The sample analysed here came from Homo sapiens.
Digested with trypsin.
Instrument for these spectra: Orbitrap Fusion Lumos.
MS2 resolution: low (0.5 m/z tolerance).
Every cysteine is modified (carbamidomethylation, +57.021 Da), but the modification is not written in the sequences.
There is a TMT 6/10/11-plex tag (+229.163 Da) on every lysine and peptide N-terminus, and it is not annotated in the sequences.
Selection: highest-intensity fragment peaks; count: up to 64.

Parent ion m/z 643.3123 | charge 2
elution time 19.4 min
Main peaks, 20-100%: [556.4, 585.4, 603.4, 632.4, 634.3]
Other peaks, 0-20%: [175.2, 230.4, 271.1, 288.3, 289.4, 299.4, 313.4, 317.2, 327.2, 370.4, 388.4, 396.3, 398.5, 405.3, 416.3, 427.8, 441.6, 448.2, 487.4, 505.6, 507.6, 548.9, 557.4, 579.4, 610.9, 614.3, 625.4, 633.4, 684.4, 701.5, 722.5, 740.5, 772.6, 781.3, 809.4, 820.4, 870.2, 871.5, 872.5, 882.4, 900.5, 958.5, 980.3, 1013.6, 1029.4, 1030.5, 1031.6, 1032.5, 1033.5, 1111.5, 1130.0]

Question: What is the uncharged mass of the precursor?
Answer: A neutral mass of 1284.610 Da follows from (m/z − 1.00728) × 2.

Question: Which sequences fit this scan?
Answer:
1. SVAS(ph)PSCLR [0.98]

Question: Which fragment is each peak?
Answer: 175.2 y1; 288.3 y2; 317.2 b1; 388.4 a2; 416.3 b2; 448.2 y3; 487.4 b3; 556.4 b4-H3PO4; 557.4 b4-H3PO4+i; 614.3 y5-H2O; 632.4 y5; 633.4 y5+i; 634.3 precursor-H2O^2; 701.5 y6-H3PO4; 740.5 b6-H3PO4; 772.6 y7-H3PO4; 781.3 y6-H2O; 820.4 b6-H2O; 871.5 y8-H3PO4; 872.5 y8-H3PO4+i; 900.5 b7-H3PO4; 1013.6 b8-H3PO4; 1111.5 b8

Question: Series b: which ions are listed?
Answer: b1, b2, b3 and b8.

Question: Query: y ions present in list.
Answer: y1, y2, y3 and y5.

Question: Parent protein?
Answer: Transcription regulator protein BACH2 (BACH2, Q9BYV9), residues 334 to 342.

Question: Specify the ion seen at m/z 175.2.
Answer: The ion at m/z 175.2 is y1, corresponding to the last residue (R), charge 1+.